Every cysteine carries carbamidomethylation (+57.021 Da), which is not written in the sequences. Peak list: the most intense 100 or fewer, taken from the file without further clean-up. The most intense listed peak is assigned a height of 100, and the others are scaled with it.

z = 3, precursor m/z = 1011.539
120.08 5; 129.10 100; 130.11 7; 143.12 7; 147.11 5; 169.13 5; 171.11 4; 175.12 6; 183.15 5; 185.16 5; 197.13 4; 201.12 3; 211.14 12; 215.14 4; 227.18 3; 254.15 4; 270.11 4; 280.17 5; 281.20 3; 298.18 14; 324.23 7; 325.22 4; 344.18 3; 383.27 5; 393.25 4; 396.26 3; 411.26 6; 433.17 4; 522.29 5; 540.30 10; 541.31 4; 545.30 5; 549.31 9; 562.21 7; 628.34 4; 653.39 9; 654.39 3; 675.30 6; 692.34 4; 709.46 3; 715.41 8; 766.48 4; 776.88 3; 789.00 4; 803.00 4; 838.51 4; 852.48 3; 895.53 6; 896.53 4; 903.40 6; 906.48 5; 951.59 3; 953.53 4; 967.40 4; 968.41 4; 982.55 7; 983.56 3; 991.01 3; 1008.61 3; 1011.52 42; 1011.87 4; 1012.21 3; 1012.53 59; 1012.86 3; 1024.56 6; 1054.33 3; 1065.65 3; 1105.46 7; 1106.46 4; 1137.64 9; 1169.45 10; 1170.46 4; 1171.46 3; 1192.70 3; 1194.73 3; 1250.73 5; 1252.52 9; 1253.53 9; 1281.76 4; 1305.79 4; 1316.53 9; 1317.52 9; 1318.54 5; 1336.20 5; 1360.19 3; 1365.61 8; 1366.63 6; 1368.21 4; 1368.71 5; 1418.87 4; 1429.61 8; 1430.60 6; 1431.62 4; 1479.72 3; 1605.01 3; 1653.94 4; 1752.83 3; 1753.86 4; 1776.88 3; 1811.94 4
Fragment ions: 147.11 y1, 545.30 y5, 692.34 y6, 967.40 y8, 1169.45 y10, 1316.53 y11, 1429.61 y12, 1752.83 y15, 171.11 b2, 396.26 b4, 709.46 b7, 838.51 b8, 951.59 b9, 1008.61 b10, 1065.65 b11, 129.10 y1-H2O, 628.34 y6-CH4SO, 903.40 y8-CH4SO, 1105.46 y10-CH4SO, 1252.52 y11-CH4SO, 1365.61 y12-CH4SO, 281.20 b3-H2O, 143.12 a2, 120.08 imm. F, 130.11 y1-H2O isotope, 968.41 y8 isotope, 1106.46 y10-CH4SO isotope, 1170.46 y10 isotope, 1171.46 y10 2nd isotope, 1253.53 y11-CH4SO isotope, 1317.52 y11 isotope, 1430.60 y12 isotope
First choice: GIKPVTLELGGKSPLIIFSDCDM[Oxidation]NNAVK
Assignment confidence: high, 90%
Modified residues: oxidation on M23; Bonds covered: 15 of 27; Protein: 4-trimethylaminobutyraldehyde dehydrogenase (ALDH9A1, P49189); Location: 247-274; Observed mass: 3031.595 Da; Order taken from the database: G1-I2, K3-P4, V5-L7, K12-S13, P14-I16, S19-D20, C21-D22, N24-V27

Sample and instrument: Species sampled: Homo sapiens. Enzyme used for proteolysis: trypsin. For these spectra the fragmentation method was HCD.